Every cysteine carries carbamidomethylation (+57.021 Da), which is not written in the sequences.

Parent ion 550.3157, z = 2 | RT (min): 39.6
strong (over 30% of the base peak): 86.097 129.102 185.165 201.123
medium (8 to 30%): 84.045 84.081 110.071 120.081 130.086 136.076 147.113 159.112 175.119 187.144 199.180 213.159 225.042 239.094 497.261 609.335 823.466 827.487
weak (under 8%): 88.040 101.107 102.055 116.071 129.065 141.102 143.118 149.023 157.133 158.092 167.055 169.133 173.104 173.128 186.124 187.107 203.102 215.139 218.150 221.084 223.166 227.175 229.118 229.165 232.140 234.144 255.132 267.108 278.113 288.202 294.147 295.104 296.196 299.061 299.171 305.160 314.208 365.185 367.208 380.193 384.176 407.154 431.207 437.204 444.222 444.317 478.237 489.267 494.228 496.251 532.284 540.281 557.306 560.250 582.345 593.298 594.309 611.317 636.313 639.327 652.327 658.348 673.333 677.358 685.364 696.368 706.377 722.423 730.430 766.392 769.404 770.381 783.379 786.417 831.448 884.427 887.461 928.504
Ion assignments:
86.10	immonium L/I
129.10	y1-H2O
185.17	a2
84.08	immonium K-NH3
110.07	immonium H
147.11	y1
213.16	b2
130.09	y1-NH3
823.47	y7-CH4SO
609.34	y5-CH4SO
84.05	immonium E-H2O
367.21	y3-CH4SO
431.21	y3
102.06	immonium E
673.33	y5
294.15	y2
887.46	y7
722.42	y6-CH4SO
296.20	b3-H2O
496.25	y4-CH4SO
314.21	b3
380.19	internal LEH
101.11	immonium K
560.25	y4
786.42	y6
Candidates: {"LVTLLEHM(ox)K": "90%"}
Modifications: oxidation on M8 | Calculated mass: 1098.6107 Da | Precursor mass error: +5.6 ppm | Bonds covered: 7 of 8 | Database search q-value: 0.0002 | Stretches of unproven order: L1-V2

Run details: Derived from Schistosoma mansoni. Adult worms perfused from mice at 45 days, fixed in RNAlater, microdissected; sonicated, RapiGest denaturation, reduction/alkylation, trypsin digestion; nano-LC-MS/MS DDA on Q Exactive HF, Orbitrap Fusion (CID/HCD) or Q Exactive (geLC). The sample: material: male posterior third (back end); time: adult, 45 days after mouse infection; sex: male. Protease used: trypsin.